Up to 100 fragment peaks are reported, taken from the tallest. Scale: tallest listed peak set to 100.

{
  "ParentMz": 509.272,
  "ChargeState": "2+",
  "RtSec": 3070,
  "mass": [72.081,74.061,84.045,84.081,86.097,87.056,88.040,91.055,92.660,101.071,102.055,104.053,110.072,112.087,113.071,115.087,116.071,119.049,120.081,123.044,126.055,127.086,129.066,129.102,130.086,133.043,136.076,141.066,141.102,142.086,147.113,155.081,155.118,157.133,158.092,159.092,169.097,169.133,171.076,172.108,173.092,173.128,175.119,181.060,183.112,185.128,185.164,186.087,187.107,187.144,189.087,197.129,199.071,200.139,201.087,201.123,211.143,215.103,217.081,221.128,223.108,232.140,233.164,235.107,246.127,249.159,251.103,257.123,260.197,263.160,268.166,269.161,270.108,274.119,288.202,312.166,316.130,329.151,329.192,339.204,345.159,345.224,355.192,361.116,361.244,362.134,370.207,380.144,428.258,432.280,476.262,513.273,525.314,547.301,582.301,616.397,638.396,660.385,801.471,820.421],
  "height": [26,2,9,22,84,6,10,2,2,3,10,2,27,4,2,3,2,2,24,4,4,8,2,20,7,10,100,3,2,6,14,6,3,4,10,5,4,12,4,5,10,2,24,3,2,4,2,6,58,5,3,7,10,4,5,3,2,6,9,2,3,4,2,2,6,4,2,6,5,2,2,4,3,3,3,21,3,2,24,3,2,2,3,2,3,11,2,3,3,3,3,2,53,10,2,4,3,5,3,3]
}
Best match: ESYLPVPGR (prob. 0.99)
Molecular formula: C46H72N12O14; Monoisotopic mass: 1016.5291 Da; Explained intensity: 52%; Backbone bonds with an ion: 7 of 8; Protein: Uncharacterized protein CXorf49 (CXorf49, A8MYA2); Residues: 249-257; Species: Homo sapiens; Order taken from the database: E1-S2
Fragment ions: 175.119 is y_1; 232.140 is y_2; 329.192 is y_3; 428.258 is y_4; 525.314 is y_5; 263.160 is y_5^2; 638.396 is y_6; 217.081 is b_2; 380.144 is b_3; 158.092 is y_1-NH3; 312.166 is y_3-NH3; 199.071 is b_2-H2O; 362.134 is b_3-H2O; 102.055 is a_1; 189.087 is a_2; 127.086 is int(PG-CO); 155.081 is int(PG); 169.133 is int(PV-CO); 197.129 is int(PV); 211.143 is int(LP); 223.108 is int(SY-CO); 251.103 is int(SY); 72.081 is imm. V; 84.045 is imm. E-H2O; 86.097 is imm. L/I; 112.087 is imm. R-NH3; 136.076 is imm. Y

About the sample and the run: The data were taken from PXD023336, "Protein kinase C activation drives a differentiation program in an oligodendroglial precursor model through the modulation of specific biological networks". Taxon: Homo sapiens. The sample: strain: MO3.13 oligodendroglial cell line; material: cells; treatment: untreated control; medium: DMEM high glucose with 10% FBS. Protease for the digest: trypsin. Mass spectrometer: Q Exactive. Fragmentation method: HCD.